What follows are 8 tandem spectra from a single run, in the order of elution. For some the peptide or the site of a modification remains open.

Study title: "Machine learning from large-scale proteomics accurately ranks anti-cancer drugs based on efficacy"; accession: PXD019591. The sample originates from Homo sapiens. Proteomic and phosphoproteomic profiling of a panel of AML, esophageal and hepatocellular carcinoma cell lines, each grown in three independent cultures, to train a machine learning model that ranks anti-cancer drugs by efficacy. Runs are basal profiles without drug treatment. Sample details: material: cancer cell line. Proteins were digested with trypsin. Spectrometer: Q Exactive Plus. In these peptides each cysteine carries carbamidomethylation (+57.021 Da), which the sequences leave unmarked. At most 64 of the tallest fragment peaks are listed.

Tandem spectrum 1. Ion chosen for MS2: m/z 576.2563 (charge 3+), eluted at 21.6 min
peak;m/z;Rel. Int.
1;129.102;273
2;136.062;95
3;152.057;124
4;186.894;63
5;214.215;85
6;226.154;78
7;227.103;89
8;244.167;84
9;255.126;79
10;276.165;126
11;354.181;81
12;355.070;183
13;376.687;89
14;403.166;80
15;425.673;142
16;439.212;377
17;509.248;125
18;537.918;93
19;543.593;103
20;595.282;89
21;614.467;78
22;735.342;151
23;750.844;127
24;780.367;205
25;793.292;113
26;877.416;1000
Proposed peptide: unidentified
Measured neutral mass: 1725.747 Da

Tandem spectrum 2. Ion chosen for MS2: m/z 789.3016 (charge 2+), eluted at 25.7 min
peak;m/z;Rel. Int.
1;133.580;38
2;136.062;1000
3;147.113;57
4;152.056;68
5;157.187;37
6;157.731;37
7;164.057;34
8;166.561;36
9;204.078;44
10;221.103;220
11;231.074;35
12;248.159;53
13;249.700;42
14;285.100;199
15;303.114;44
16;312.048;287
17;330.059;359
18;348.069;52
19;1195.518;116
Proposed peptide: M(ox)HS(ph)TGTGSSCDLTK, probability 15% or M(ox)HSTGTGSS(ph)CDLTK, probability 15% or M(ox)HSTGTGS(ph)SCDLTK, probability 15% or M(ox)HSTGT(ph)GSSCDLTK, probability 5%
Measured neutral mass: 1576.589 Da
Peak identities (first sequence):
147.113  y1
221.103  b2-CH4SO
248.159  y2
285.100  b2
1195.518  y12-H3PO4

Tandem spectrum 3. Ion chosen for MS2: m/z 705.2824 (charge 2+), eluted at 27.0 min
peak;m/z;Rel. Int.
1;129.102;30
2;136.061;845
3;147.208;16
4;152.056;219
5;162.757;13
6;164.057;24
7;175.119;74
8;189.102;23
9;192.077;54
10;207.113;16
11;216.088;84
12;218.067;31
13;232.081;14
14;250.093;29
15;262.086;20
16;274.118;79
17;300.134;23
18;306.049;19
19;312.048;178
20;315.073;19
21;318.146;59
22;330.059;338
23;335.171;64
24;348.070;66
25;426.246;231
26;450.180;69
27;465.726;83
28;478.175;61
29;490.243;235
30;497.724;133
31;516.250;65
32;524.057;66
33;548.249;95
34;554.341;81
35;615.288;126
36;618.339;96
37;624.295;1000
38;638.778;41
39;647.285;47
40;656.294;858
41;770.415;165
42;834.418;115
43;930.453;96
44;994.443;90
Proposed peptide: S(ph)FTCSEKPM(ox)AR, probability 99%
Formula: C54H89N16O22PS2; Protein's organism: Homo sapiens; Measured neutral mass: 1408.550 Da
Peak identities:
175.119  y1
315.073  b2
318.146  b3-H3PO4
426.246  y4-CH4SO
465.726  y8-CH4SO^2
478.175  b4-H3PO4
490.243  y4
497.724  y8^2
516.250  y9-CH4SO^2
548.249  y9^2
554.341  y5-CH4SO
618.339  y5
656.294  parent-H3PO4^2
770.415  y7-CH4SO
834.418  y7
994.443  y8

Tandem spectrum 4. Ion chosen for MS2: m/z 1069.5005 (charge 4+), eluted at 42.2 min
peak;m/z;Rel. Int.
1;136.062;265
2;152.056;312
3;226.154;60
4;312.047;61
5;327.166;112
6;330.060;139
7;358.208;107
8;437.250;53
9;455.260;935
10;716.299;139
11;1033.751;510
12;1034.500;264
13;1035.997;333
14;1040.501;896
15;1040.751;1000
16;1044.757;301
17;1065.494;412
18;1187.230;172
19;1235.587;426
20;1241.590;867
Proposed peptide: unassigned
Measured neutral mass: 4273.973 Da

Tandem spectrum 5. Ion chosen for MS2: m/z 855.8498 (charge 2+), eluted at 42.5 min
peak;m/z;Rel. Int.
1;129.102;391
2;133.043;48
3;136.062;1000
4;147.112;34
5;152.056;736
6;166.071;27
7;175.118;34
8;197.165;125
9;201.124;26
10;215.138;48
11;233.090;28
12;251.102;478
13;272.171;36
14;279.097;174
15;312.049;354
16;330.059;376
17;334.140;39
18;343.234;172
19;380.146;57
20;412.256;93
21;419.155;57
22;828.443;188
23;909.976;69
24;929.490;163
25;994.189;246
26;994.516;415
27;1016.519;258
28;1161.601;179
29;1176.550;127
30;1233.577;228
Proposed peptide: DYTGCSTSESLS(ph)PVK, probability 90%
Formula: C67H108N17O31PS; Protein's organism: Homo sapiens; Measured neutral mass: 1709.685 Da
Peak identities:
129.102  y1-H2O
133.043  imm(C(cam))
147.112  y1
251.102  a2
279.097  b2
343.234  y3
380.146  b3
412.256  y4-H3PO4
419.155  b4-H2O
828.443  y8-H3PO4
929.490  y9-H3PO4
1016.519  y10-H3PO4
1176.550  y11-H3PO4
1233.577  y12-H3PO4

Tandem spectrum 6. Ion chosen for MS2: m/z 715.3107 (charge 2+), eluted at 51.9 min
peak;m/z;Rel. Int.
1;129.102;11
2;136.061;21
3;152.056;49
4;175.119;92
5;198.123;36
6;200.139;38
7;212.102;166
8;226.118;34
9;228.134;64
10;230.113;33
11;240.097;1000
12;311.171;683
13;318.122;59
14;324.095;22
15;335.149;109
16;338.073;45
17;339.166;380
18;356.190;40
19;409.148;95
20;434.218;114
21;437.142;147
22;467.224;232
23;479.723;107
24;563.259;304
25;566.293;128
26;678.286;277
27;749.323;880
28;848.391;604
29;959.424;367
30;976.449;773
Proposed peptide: not identified
Measured neutral mass: 1428.607 Da

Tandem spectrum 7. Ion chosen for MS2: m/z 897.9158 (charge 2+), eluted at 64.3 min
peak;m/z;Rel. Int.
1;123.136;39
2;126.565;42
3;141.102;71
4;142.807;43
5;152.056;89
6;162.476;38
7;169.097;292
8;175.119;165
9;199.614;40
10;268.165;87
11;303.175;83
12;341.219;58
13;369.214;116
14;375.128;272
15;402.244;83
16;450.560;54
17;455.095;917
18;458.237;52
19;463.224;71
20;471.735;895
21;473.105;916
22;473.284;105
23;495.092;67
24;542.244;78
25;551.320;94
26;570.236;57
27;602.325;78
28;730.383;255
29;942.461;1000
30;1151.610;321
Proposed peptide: QSEGTYSPSQQEVAGAR, probability 90%
Formula: C73H115N23O30; Protein's organism: Homo sapiens; Measured neutral mass: 1793.817 Da
Peak identities:
175.119  y1
303.175  y3
473.284  y5
602.325  y6
730.383  y7

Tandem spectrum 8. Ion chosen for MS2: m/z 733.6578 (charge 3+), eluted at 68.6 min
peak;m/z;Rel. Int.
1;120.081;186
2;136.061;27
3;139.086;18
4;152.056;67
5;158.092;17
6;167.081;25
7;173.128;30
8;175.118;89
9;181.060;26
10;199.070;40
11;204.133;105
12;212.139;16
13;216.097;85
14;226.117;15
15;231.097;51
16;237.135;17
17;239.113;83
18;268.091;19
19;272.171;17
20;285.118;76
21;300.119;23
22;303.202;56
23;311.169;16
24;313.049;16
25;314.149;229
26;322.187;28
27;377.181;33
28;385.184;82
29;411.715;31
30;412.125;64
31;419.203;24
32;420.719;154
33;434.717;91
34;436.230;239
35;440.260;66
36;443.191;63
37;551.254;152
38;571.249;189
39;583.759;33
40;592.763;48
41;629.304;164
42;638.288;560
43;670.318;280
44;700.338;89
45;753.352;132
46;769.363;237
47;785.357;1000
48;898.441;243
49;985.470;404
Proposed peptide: unidentified
Measured neutral mass: 2197.952 Da